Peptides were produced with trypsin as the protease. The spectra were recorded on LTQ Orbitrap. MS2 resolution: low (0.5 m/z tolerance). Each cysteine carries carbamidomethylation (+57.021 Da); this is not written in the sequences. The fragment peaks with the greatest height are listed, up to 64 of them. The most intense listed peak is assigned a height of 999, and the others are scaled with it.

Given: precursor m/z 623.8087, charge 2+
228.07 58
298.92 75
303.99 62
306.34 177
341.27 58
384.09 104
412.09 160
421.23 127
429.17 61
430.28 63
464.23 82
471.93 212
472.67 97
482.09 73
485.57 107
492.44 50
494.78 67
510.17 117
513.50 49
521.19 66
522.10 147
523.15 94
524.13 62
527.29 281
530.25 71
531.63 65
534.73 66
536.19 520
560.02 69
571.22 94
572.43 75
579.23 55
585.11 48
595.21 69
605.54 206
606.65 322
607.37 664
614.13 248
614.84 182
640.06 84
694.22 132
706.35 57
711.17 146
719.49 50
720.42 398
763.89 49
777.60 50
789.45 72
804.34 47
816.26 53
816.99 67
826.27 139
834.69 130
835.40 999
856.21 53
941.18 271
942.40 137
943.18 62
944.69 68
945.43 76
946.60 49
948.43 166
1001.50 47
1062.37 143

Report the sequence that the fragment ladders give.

The precursor appears at m/z 623.8087 with charge 2+; its neutral mass is 1245.603 Da.

From a start of water plus a proton (19.018), the y ions read from the C-terminal end:
y2 306.34: +287.32 = a mass that would fit M + R, or T + W
y3 421.23: +114.89 = D
y4 536.19: +114.96 = D
y5 607.37: +71.18 = A
y6 720.42: +113.05 = L/I
y7 835.40: +114.98 = D
y8 948.43: +113.03 = L/I
y9 1062.37: +113.94 = N
Whole peptide (MH+) minus the last y ion: 184.24 = a mass that would fit A + L/I, or P + S

The b ladder begins at 1.007 (a proton) and is read from the N-terminus:
b 412.09: +411.08 = a gap that this step does not resolve
b 527.29: +115.20 = D
b 711.17: +183.88 = a mass that would fit A + L/I, or P + S
b 826.27: +115.10 = D
MH+ less water exceeds the last b ion by 402.33, corresponding to a gap that this step does not resolve

Combined: [184.24 Da]NLDLADD[287.32 Da]. These steps give only the mass of each gap. Leu and Ile weigh the same, so both are written L.

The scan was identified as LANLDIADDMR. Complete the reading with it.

Gap 184.24 -> LA (184.121)
Gap 287.32 -> MR (287.142)
Its calculated mass is 1245.602 Da, and the precursor gives 1245.603.

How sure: 99%
Fragment matches:
306.34 y2
412.09 b4
421.23 y3
510.17 b5-NH3
527.29 b5
536.19 y4
607.37 y5
614.84 precursor-H2O^2
694.22 b7-NH3
711.17 b7
720.42 y6
826.27 b8
835.40 y7
948.43 y8
1062.37 y9